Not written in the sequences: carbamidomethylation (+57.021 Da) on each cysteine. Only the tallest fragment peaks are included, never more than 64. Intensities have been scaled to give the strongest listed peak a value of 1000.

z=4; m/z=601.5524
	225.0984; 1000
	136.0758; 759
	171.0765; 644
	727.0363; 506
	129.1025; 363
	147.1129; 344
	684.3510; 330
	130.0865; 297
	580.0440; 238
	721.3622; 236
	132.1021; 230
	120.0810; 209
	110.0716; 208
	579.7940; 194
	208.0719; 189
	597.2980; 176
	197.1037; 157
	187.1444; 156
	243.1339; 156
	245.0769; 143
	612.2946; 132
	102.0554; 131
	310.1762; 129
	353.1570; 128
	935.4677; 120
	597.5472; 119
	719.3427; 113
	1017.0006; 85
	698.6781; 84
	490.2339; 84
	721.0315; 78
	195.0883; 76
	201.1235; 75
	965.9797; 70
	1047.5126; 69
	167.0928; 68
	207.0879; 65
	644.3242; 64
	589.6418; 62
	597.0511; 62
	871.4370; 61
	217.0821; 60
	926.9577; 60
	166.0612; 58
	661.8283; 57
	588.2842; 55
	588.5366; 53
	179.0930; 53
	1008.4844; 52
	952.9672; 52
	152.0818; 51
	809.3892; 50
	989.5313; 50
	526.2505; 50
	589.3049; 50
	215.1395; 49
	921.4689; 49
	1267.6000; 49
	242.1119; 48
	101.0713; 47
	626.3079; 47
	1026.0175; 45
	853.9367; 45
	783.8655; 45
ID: SHQGLDRQELSFAARSFYYK, 0.90
Modifications: none
Chemical formula: C108H159N31O32
Share of listed intensity explained: 66%
Bond coverage: 9 of 19
Peaks accounted for:
147.11	y1
310.18	y2
589.30	y14^3
1026.02	y17^2
684.35	y17^3
727.04	y18^3
579.79	y19^4
225.10	b2
353.16	b3
526.25	b9^2
626.31	b11^2
965.98	b17^2
644.32	b17^3
1047.51	b18^2
698.68	b18^3
129.10	y1-18
130.09	y1-17
207.09	b2-18
197.10	a2
597.05	precursor-18^4
597.30	precursor-17^4
201.12	int. LS
215.14	int. EL-28
243.13	int. EL
101.07	immonium Q
102.06	immonium E
110.07	immonium H
120.08	immonium F
136.08	immonium Y
580.04	y19^4 M+1
589.64	y14^3 M+1
597.55	precursor-17^4 M+1

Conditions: The biological source of the sample is Homo sapiens. Experimental condition: method: Q Exactive, LC-MS/MS. Protease used: trypsin. Fragmentation type: HCD.